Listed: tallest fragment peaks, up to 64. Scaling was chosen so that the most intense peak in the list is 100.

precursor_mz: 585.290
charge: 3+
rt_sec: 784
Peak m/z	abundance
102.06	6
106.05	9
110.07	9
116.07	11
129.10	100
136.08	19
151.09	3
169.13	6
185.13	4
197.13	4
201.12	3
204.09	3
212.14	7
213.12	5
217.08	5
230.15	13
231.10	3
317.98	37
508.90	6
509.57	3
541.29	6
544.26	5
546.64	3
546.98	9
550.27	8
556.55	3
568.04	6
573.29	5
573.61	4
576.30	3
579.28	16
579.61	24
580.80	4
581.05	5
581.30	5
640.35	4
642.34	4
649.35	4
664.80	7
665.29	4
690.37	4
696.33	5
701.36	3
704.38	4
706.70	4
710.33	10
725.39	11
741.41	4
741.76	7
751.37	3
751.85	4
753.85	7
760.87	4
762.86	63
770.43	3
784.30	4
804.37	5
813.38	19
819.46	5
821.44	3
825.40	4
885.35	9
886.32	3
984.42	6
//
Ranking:
1. KTPVSEKVTKC(cam)C(cam)TES (prob. 0.99)
PTMs: carbamidomethylation on C11 and carbamidomethylation on C12 | Chemical formula: C71H124N20O27S2 | Matched intensity: 37% | Source protein: Albumin (ALB, P02769) | Residues: 489-503 | Species: Bos taurus | Neutral mass: 1752.848 Da | Residues whose order the peaks leave open: P3-V4, S5-K7, K10-E14
Peaks accounted for: 762.86 (y13++), 579.61 (parent-NH3+++), 813.38 (y14++), 579.28 (parent-H2O+++), 230.15 (b2), 885.35 (y7), 106.05 (y1), 753.85 (y13-H2O++), 664.80 (y11++), 212.14 (b2-H2O), 102.06 (Imm-E), 508.90 (y13+++), 984.42 (y8), 217.08 (y2-H2O), 804.37 (y14-H2O++), 213.12 (b2-NH3), 784.30 (y6)

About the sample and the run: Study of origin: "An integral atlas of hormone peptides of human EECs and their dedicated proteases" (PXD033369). Sampled organism(s): Homo sapiens. Conditions of this sample: genotype: wild type. These peptides were analyzed without prior protease digestion. Run on Orbitrap Exploris 480.